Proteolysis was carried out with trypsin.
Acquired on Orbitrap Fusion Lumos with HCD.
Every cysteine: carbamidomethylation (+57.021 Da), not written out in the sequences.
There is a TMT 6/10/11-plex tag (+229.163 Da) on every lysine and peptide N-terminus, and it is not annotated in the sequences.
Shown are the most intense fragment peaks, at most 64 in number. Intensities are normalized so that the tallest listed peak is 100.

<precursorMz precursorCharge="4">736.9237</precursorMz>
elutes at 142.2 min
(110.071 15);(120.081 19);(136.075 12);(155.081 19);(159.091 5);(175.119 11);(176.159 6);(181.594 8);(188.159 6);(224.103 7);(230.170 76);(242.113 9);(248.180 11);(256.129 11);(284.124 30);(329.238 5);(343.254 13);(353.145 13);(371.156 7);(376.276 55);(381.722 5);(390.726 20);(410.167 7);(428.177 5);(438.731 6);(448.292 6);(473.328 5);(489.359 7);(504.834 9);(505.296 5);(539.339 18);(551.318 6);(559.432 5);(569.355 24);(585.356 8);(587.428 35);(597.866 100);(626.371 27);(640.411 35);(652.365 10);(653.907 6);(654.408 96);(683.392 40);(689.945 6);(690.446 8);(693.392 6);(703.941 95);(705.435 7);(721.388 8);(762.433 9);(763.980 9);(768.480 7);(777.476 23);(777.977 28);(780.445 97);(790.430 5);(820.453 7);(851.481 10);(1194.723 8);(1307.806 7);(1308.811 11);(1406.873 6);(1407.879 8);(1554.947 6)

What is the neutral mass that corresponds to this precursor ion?
2943.666 Da, i.e. (m/z − 1.00728) × 4.

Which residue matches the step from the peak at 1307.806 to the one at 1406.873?
Difference 99.067, in line with valine (V) (residue mass 99.068).

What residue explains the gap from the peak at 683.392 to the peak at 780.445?
With a residue mass of 97.053, proline (P) matches the gap of 97.053.

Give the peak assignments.
* 376.276 = y1 +K
* 539.339 = y2 +Y
* 626.371 = y3 +S
* 683.392 = y4 +G
* 780.445 = y5 +P
* 390.726 = y5++
* 851.481 = y6 +A
* 587.428 = b1 +K
* 448.292 = b4++ +PPN
* 504.834 = b5++ +L
* 569.355 = b6++ +E
* 1194.723 = b7 +G
* 597.866 = b7++
* 1307.806 = b8 +I
* 654.408 = b8++
* 1406.873 = b9 +V
* 703.941 = b9++
* 777.476 = b10++ +F
* 762.433 = y5-H2O
* 381.722 = y5-H2O++
* 559.432 = a1
* 155.081 = int PG
* 224.103 = int PGS-H2O
* 242.113 = int PGS
* 284.124 = int PGE
* 371.156 = int PGES
* 428.177 = int PGESG
* 120.081 = Imm-F
* 136.075 = Imm-Y
* 230.170 = tag ion
* 777.977 = b10++ 13C
* 1308.811 = b8 13C
* 1407.879 = b9 13C

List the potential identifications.
KPPNLEGIVFPGESGLAPGSYK
How sure: 0.99

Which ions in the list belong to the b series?
b1, b4, b5, b6, b7, b8, b9 and b10.

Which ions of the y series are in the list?
y1, y2, y3, y4, y5 and y6.

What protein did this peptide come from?
Unk zinc finger (UNK, A0A8D2CBR5), residues 412 to 433; number of other genes with the same peptide: 7.

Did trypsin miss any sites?
Zero missed sites.